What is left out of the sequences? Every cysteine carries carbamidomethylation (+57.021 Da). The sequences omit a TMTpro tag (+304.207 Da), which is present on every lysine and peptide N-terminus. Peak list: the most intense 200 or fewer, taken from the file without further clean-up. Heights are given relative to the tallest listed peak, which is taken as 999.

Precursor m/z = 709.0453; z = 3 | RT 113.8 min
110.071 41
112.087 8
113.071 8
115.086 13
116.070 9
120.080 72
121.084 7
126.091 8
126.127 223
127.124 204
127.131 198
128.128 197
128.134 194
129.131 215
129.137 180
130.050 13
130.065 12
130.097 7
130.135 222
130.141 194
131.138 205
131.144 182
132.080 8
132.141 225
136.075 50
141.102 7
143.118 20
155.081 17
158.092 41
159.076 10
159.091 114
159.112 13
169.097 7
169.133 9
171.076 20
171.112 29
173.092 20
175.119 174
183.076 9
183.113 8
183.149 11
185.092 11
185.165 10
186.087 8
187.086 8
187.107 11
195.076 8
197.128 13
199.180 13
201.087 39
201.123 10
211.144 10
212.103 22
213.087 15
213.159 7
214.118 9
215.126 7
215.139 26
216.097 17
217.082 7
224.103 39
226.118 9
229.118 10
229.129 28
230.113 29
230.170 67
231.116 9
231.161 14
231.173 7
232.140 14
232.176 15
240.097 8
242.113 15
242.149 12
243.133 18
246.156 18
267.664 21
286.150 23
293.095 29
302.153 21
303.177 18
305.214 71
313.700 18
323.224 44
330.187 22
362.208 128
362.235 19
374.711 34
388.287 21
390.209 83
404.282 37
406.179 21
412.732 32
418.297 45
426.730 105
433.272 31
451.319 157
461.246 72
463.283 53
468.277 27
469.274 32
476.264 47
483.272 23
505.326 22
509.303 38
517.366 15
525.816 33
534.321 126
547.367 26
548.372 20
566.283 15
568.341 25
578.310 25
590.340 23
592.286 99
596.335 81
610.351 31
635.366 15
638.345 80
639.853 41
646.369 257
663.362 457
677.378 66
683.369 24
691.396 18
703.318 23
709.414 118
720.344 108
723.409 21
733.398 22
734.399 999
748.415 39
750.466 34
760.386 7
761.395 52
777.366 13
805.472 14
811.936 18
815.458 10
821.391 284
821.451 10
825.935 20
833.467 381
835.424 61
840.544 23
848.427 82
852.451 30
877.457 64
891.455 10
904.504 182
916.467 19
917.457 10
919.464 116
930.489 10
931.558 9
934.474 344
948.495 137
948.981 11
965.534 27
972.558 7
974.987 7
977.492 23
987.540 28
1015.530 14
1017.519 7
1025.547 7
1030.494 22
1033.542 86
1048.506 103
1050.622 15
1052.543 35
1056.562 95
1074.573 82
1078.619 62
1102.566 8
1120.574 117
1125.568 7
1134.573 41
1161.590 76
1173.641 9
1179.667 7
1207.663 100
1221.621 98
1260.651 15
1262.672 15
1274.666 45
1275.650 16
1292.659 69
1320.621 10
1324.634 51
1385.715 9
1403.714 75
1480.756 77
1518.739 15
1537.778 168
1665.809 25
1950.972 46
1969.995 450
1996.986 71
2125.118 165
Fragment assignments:
m/z 112.087: imm. R-17
m/z 126.127: reporter ion
m/z 127.124: reporter ion
m/z 127.131: reporter ion
m/z 128.128: reporter ion
m/z 128.134: reporter ion
m/z 129.131: reporter ion
m/z 129.137: reporter ion
m/z 130.135: reporter ion
m/z 130.141: reporter ion
m/z 131.138: reporter ion
m/z 131.144: reporter ion
m/z 132.141: reporter ion
m/z 143.118: int(AV-28)
m/z 155.081: int(AT-18)
m/z 158.092: y1-17
m/z 159.076: int(AS)
m/z 159.112: int(SV-28)
m/z 169.097: int(SV-18)
m/z 171.112: int(AV)
m/z 173.092: int(AT)
m/z 175.119: y1
m/z 183.076: int(AE-18)
m/z 185.165: int(VL-28)
m/z 187.107: int(SV)
m/z 197.128: int(LT-18)
m/z 201.087: int(AE)
m/z 212.103: int(TQ-18)
m/z 213.159: int(VL)
m/z 215.139: int(LT)
m/z 216.097: int(SQ)
m/z 230.113: int(TQ)
m/z 231.116: int(TQ) 13C
m/z 242.149: int(AVA)
m/z 286.150: y2-17
m/z 303.177: y2
m/z 305.214: whole tag
m/z 390.209: y3
m/z 461.246: y4
m/z 463.283: b2
m/z 534.321: b3
m/z 592.286: y5
m/z 635.366: a4
m/z 663.362: b4
m/z 703.318: y6-17
m/z 720.344: y6
m/z 734.399: b5
m/z 805.472: a6
m/z 815.458: b6-18
m/z 821.391: y7
m/z 833.467: b6
m/z 904.504: b7
m/z 916.467: y8-18
m/z 917.457: y8-17
m/z 934.474: y8
m/z 987.540: b8-18
m/z 1015.530: y9-18
m/z 1033.542: y9
m/z 1074.573: b9-18
m/z 1102.566: y10-18
m/z 1120.574: y10
m/z 1173.641: b10-18
m/z 1221.621: y11
m/z 1292.659: y12
m/z 2125.118: precursor
Assignment: SAAEAVATSVLTQMASQR
Conf.: 0.99
PTMs: only the fixed ones
Formula: C82[13C]7H154N24[15N]2O31S
Calculated monoisotopic mass: 2124.1170 Da
Explained intensity: 58%
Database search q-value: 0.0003
Protein's organism: Mus musculus
Measured neutral mass: 2124.114 Da
Residues the ladder does not order: S1-A2

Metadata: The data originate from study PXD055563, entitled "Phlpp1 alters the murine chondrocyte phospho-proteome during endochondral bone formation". Sampled organism(s): Mus musculus. The sample was digested using trypsin. What were the spectra measured on? Orbitrap Fusion Lumos.